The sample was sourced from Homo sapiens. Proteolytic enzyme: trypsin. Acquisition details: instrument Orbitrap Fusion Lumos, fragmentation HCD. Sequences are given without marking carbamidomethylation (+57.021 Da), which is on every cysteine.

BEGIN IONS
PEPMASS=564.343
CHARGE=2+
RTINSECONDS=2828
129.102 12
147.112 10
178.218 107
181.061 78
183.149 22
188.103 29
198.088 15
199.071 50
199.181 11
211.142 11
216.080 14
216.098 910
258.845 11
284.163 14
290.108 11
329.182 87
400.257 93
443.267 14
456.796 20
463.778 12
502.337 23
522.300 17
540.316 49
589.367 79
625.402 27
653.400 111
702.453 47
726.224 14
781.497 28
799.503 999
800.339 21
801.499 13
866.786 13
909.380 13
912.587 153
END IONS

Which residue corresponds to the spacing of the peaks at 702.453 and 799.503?
They sit 97.050 apart, and that matches proline (P) (residue mass 97.053).

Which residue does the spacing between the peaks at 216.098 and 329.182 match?
Taking the difference yields 113.084, in agreement with leucine or isoleucine (L/I), residue mass 113.084.

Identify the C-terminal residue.
Lysine, K.

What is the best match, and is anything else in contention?
SQIPLSK[GG]IK
How sure: confident, 99%

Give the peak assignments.
129.10 -> y(1)-H2O, 147.11 -> y(1), 183.15 -> int(IP-CO), 188.10 -> a(2), 198.09 -> b(2)-H2O, 199.07 -> b(2)-NH3, 211.14 -> int(IP), 216.10 -> b(2), 329.18 -> b(3), 400.26 -> y(6)^2+, 456.80 -> y(7)^2+, 502.34 -> y(3), 540.32 -> int(PLSK[GG]), 589.37 -> y(4), 653.40 -> int(PLSK[GG]I), 702.45 -> y(5), 781.50 -> y(6)-H2O, 799.50 -> y(6), 912.59 -> y(7)

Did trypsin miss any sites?
No, none.

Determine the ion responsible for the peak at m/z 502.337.
The peak at m/z 502.337 is the ion y(3), which here means the last 3 residues (KIK), charge 1+.

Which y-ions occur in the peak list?
y1, y3, y4, y5, y6 and y7.

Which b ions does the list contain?
b2 and b3.